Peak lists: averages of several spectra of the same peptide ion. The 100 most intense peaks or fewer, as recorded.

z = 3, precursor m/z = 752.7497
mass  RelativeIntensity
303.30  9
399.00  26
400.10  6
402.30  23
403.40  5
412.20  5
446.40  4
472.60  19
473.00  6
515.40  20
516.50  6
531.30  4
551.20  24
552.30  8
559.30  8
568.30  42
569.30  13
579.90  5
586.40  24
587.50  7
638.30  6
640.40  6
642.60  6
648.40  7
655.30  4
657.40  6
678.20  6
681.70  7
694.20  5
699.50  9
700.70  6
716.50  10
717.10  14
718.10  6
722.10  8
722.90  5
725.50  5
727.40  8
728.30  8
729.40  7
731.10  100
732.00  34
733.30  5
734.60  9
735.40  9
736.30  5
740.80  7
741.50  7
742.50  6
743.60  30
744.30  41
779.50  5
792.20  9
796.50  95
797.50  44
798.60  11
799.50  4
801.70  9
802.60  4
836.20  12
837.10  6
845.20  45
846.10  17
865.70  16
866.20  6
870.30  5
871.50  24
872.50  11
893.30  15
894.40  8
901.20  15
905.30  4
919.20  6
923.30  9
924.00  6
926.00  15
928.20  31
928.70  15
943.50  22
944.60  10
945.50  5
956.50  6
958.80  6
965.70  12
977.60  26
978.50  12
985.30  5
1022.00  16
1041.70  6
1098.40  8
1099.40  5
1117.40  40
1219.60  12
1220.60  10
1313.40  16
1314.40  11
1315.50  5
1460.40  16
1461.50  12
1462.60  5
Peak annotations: 303.30 is y2, 399.00 is y7^2, 402.30 is y3, 403.40 is y3 isotope, 412.20 is b4, 472.60 is y8^2, 515.40 is y4, 516.50 is y4 isotope, 551.20 is b6-17, 552.30 is b6-17 isotope, 568.30 is b6, 569.30 is b6 isotope, 579.90 is y10^2, 586.40 is y5, 587.50 is y5 isotope, 638.30 is b7-17, 655.30 is b7, 657.40 is b14^2, 699.50 is y6, 722.10 is b15-18^2, 731.10 is b15^2, 796.50 is y7, 797.50 is y7 isotope, 801.70 is y15^2, 836.20 is b17^2 or y16-18^2, 845.20 is y16^2, 870.30 is b10, 871.50 is b18^2, 923.30 is y18^2, 928.20 is b19^2, 943.50 is y8, 944.60 is y8 isotope, 977.60 is b20^2, 1041.70 is b21^2
Leading candidate: LNLAGVSGSADLSQFPIALVQR [0.99]
Mods: none
Calculated mass: 2255.2274 Da
Explained intensity: 52%
Protein: Vitamin B12 transporter BtuB (btuB, P06129)
Location: 105-126
Organism: Escherichia coli
Residues the ladder does not order: L1-A4, G5-V6, G8-A10, D11-L12, S13-Q14

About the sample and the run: The sample derives from Escherichia coli. Frag. method: CID. Fragment m/z values are accurate only to about 0.5.